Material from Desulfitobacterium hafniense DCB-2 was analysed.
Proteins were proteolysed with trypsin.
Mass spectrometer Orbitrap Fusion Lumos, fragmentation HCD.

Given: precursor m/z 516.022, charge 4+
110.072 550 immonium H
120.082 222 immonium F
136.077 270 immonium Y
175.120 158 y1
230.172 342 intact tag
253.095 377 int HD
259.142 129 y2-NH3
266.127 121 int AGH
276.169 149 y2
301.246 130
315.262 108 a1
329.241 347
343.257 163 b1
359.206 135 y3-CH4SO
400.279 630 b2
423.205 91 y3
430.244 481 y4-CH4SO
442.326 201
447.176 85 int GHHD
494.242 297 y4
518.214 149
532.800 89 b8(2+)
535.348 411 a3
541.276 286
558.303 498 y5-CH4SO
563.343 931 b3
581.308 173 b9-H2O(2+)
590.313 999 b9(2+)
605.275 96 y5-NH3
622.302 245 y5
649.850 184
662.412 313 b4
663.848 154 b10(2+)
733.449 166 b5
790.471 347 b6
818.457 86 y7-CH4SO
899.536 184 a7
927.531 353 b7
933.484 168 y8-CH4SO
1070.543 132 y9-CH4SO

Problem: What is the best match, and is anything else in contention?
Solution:
1. (tmt)-IGYVAGHHDFIQAM(ox)TR, very high

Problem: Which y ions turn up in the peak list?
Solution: y1, y2, y3, y4 and y5.

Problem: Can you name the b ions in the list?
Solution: b1, b2, b3, b4, b5, b6, b7, b8, b9 and b10.

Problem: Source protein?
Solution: Aminotransferase (Dhaf_2403, B8FTJ7), residues 243 to 258.